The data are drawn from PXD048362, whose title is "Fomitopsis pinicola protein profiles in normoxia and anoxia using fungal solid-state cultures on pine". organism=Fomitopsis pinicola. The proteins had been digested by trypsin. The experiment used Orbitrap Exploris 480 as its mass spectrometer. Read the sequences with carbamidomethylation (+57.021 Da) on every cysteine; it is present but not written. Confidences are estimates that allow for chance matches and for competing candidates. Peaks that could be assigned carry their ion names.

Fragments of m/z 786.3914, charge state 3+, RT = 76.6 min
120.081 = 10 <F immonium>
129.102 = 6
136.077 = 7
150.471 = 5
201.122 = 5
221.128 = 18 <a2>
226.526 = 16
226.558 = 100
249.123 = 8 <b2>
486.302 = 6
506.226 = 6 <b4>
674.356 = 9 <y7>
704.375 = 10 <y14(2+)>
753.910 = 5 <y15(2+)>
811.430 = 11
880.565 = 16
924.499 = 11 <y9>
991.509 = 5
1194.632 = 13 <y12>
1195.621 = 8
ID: TFQEVMDVNVNGVLHTAQAAGR (confidence 0.90)
PTMs: none
Molecular formula: C100H161N31O33S
Calculated mass: 2356.1594 Da
Mass error: -3.0 ppm
Matched intensity: 33%
Bond coverage: 7 of 21
Protein: NAD-binding protein (FOMPIDRAFT_49935, S8DLU8)